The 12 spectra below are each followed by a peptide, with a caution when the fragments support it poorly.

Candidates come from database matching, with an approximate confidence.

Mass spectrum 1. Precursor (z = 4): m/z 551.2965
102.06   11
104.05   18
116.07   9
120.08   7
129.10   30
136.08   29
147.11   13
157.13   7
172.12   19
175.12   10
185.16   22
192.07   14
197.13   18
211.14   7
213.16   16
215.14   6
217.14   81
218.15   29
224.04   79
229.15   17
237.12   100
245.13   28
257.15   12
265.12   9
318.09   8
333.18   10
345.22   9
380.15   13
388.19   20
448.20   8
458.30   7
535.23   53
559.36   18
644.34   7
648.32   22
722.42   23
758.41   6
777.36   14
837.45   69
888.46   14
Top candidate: MIE[Methyl]IEKPKIETVEISDDAK [80%]; else MIEIE[Methyl]KPKIETVEISDDAK [5%]; else anything else [15%]
Peak annotations under the best match: 102.06 is E immonium; 104.05 is M immonium; 129.10 is y1-H2O; 147.11 is y1; 217.14 is a2; 218.15 is y2; 229.15 is internal IE[Methyl]-CO; 245.13 is b2; 257.15 is internal IE[Methyl]; 318.09 is internal SDD; 333.18 is y3; 388.19 is b3; 448.20 is y4; 535.23 is y5; 648.32 is y6; 758.41 is b6; 777.36 is y7; 837.45 is b7-H2O

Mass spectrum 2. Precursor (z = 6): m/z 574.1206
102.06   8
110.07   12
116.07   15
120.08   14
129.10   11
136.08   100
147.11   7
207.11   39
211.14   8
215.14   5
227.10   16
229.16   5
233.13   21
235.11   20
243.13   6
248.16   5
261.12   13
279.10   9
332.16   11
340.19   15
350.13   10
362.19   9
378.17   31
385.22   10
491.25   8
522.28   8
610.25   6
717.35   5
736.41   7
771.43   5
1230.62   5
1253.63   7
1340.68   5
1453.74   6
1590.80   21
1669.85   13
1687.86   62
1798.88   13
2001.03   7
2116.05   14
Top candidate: AYE[Methyl]LPELPYAYDALEPHIDKETMTIHHTK [90%]
Residues whose order the peaks leave open: A1-E3, P5-E6, L7-Y11, A13-E15, D19-M23, T24-I25
Peak annotations: 102.06 is E immonium; 110.07 is H immonium; 116.07 is y2-NH3^2; 129.10 is y1-H2O; 136.08 is Y immonium; 147.11 is y1; 207.11 is a2; 211.14 is internal LP; 215.14 is internal TI; 227.10 is internal PE; 233.13 is internal PY-CO; 243.13 is internal EL; 248.16 is y2; 261.12 is internal PY; 279.10 is internal YD; 332.16 is internal PYA; 340.19 is internal LPE; 350.13 is internal AYD; 378.17 is b3; 385.22 is y3; 491.25 is b4; 522.28 is y4; 717.35 is b6; 736.41 is y6; 1340.68 is y11; 1453.74 is y12; 1590.80 is y13; 1669.85 is y14-H2O; 1687.86 is y14; 1798.88 is y15-H2O; 2001.03 is y17; 2116.05 is y18

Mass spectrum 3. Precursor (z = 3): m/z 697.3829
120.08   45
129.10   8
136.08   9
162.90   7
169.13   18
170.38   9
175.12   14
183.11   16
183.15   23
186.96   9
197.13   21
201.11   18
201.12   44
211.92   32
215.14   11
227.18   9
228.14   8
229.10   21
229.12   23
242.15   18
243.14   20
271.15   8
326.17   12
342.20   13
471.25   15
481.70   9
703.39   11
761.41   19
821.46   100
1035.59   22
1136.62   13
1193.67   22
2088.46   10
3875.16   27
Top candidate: N[Deamidated]LIEVPMVGTTIPHEIIGR [85%]; else anything else [15%]
Residues whose order the peaks leave open: N1-L2, V5-V8, G9-T10, T11-I12, P13-G18
Peak annotations: 175.12 is y1; 201.12 is a2; 229.12 is b2; 326.17 is internal EVP; 342.20 is b3; 471.25 is b4; 703.39 is y13-H2O^2; 821.46 is y7; 1035.59 is y9; 1193.67 is y11

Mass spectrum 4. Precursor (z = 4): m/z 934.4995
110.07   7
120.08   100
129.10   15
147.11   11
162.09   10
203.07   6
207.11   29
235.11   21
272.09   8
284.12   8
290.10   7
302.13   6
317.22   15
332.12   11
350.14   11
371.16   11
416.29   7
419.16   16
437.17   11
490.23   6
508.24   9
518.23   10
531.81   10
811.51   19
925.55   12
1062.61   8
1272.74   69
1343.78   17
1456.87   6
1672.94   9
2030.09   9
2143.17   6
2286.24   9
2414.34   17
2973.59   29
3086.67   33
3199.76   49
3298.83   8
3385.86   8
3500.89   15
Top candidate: FSDSVLLTDETIKE[Methyl]IEDISELAPLHNPANIVGIK [50%]; else FSDSVLLTDETIKEIE[Methyl]DISELAPLHNPANIVGIK [10%]; else FSDSVLLTDE[Methyl]TIKEIEDISELAPLHNPANIVGIK [10%]; else FSDSVLLTDETIKEIED[Methyl]ISELAPLHNPANIVGIK [5%]; else anything else [25%]
Peak annotations under the best match: 110.07 is H immonium; 120.08 is F immonium; 129.10 is y1-H2O; 147.11 is y1; 203.07 is internal SD; 207.11 is a2; 235.11 is b2; 272.09 is internal SDS-H2O; 284.12 is internal DSV-H2O; 290.10 is internal SDS; 302.13 is internal DSV; 317.22 is y3; 332.12 is b3-H2O; 350.14 is b3; 416.29 is y4; 419.16 is b4-H2O; 437.17 is b4; 518.23 is b5-H2O; 531.81 is y10^2; 811.51 is y8; 925.55 is y9; 1062.61 is y10; 1272.74 is y12; 1343.78 is y13; 1456.87 is y14; 1672.94 is y16; 2030.09 is y19; 2143.17 is y20; 2286.24 is y21; 2414.34 is y22; 2973.59 is y27; 3086.67 is y28; 3199.76 is y29; 3298.83 is y30; 3385.86 is y31; 3500.89 is y32

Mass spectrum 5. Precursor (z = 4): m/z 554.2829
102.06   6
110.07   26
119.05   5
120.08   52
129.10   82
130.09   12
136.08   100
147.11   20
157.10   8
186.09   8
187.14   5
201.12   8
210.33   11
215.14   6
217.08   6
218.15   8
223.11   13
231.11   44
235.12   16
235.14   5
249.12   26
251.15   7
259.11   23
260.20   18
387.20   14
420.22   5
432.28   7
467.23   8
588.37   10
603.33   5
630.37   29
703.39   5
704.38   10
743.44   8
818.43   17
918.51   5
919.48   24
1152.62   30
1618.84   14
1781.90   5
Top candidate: EFGVYSELHPHTLTAE[Methyl]EIK [20%]; else EFGVYSELHPHTLTAEE[Methyl]IK [20%]; else anything else [60%]
Peak annotations under the best match: 102.06 is a1; 110.07 is H immonium; 120.08 is F immonium; 129.10 is y1-H2O; 130.09 is y1-NH3; 136.08 is Y immonium; 147.11 is y1; 157.10 is internal GV; 187.14 is internal TL-CO; 215.14 is internal TL; 217.08 is internal SE; 235.12 is internal HP; 249.12 is a2; 251.15 is internal LH; 259.11 is b2-H2O; 260.20 is y2; 467.23 is internal FGVY; 603.33 is y5; 704.38 is y6; 918.51 is y8; 1152.62 is y10; 1618.84 is y14; 1781.90 is y15

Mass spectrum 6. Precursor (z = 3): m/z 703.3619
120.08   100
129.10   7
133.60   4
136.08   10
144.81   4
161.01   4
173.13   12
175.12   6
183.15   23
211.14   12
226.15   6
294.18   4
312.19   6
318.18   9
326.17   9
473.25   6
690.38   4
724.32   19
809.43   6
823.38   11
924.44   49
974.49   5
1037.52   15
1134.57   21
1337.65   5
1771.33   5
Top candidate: EPKPLDFFPLTVNYEE[Methyl]R [35%]; else anything else [65%]
Peak annotations: 120.08 is F immonium; 136.08 is Y immonium; 175.12 is y1; 183.15 is internal PL-CO; 211.14 is internal PL; 226.15 is internal PK; 294.18 is internal PLT-H2O; 312.19 is internal PLT; 318.18 is y2; 326.17 is internal PLD; 724.32 is y5; 809.43 is b7-H2O; 823.38 is y6; 924.44 is y7; 974.49 is b8; 1037.52 is y8; 1134.57 is y9

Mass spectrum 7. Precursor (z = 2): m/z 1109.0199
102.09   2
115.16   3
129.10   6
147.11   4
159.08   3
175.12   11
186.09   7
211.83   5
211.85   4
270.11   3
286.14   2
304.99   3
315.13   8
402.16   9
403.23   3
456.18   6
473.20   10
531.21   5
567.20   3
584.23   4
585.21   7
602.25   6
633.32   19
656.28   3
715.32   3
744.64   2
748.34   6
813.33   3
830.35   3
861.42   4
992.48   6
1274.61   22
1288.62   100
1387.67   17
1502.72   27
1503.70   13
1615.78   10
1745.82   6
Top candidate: no reliable match

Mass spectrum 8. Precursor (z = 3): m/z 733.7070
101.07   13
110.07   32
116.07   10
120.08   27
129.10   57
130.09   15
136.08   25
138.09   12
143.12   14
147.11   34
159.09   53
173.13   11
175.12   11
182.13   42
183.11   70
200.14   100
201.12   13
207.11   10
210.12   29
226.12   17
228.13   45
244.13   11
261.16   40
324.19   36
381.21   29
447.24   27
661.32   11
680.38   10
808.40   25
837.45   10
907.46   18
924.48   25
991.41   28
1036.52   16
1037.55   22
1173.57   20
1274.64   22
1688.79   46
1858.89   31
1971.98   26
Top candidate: QVLGLSADELHEVFAE[Methyl]WNK [85%]; else anything else [15%]
Residues whose order the peaks leave open: Q1-V2, G4-L5, S6-L10, A15-E16
Peak annotations: 101.07 is a1; 110.07 is H immonium; 120.08 is F immonium; 129.10 is y1-H2O; 130.09 is y1-NH3; 147.11 is y1; 159.09 is W immonium; 173.13 is internal LS-CO; 183.11 is internal LS-H2O; 200.14 is a2; 201.12 is internal LS; 210.12 is b2-H2O; 228.13 is b2; 244.13 is y2-NH3; 261.16 is y2; 324.19 is b3-NH3; 381.21 is b4-NH3; 447.24 is y3; 661.32 is y5; 808.40 is y6; 907.46 is y7; 1036.52 is y8; 1173.57 is y9; 1274.64 is b12-H2O; 1688.79 is y14; 1858.89 is y16; 1971.98 is y17

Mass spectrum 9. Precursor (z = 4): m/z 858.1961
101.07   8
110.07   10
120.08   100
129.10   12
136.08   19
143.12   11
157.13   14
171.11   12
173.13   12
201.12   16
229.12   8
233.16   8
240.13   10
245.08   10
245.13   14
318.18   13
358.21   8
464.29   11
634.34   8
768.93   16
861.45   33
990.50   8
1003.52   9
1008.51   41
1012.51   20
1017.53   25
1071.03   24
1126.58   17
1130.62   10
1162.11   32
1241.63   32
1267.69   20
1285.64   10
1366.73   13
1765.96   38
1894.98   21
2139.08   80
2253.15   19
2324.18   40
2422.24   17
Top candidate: none found

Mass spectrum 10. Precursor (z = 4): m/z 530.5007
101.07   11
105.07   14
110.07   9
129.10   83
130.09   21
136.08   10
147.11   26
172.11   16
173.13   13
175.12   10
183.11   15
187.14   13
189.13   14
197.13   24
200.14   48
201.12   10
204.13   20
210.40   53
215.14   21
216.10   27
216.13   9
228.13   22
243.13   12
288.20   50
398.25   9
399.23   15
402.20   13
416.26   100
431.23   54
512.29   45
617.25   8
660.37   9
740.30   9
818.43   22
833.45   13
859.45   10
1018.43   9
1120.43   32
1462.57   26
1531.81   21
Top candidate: SQEEHNHEELNDQLQVR[Methyl] [40%]; else anything else [60%]
Peak annotations: 101.07 is Q immonium; 110.07 is H immonium; 172.11 is y1-NH3; 189.13 is y1; 216.10 is b2; 288.20 is y2; 398.25 is y3-H2O; 399.23 is y3-NH3; 416.26 is y3; 617.25 is b10^2; 1120.43 is b9; 1462.57 is b12

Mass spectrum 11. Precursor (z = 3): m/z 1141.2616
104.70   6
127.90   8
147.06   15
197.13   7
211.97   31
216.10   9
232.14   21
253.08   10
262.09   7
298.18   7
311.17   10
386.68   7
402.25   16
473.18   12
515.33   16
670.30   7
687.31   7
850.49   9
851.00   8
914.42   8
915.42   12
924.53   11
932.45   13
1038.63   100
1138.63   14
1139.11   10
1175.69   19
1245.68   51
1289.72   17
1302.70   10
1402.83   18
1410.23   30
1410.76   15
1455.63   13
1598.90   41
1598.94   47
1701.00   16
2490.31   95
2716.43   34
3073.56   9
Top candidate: GASC[+71.0371]TITNIGSAGGQWFTPVINHPE[+14.0157]VAILGIGR [35%]; else anything else [65%]
Peak annotations: 197.13 is internal PV; 216.10 is b3; 232.14 is y2; 262.09 is internal SC[+71.0371]; 298.18 is internal TPV; 402.25 is y4; 473.18 is b5-H2O; 515.33 is y5; 687.31 is b7-H2O; 850.49 is y16^2; 915.42 is b9-NH3; 932.45 is b9; 1038.63 is y10; 1175.69 is y11; 1245.68 is y24^2; 1402.83 is y13; 1598.94 is y15; 2490.31 is y24

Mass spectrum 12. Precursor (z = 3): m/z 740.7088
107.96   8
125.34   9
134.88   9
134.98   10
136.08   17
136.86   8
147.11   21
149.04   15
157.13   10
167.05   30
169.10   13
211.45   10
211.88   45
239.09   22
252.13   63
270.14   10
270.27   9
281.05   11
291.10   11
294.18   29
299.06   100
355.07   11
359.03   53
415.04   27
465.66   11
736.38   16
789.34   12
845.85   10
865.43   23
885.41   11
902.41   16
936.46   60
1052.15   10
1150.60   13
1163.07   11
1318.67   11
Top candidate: M[Oxidation]E[Methyl]NGIVDLPATLAEALEEFK [35%]; else anything else [65%]
Peak annotations: 147.11 is y1; 252.13 is internal PAT-H2O; 270.14 is internal PAT; 291.10 is b2; 294.18 is y2; 736.38 is y6; 789.34 is b7; 865.43 is y7; 902.41 is b8; 936.46 is y8; 1150.60 is y10; 1318.67 is y12

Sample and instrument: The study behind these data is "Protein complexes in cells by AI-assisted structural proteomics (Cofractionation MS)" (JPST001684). Sample from Bacillus subtilis subsp. subtilis str. 168. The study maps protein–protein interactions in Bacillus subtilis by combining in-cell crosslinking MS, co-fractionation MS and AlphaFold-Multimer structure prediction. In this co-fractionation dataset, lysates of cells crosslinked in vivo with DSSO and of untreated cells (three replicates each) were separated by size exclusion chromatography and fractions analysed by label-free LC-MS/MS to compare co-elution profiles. Peptides were generated by digestion with trypsin. Recorded on Q Exactive.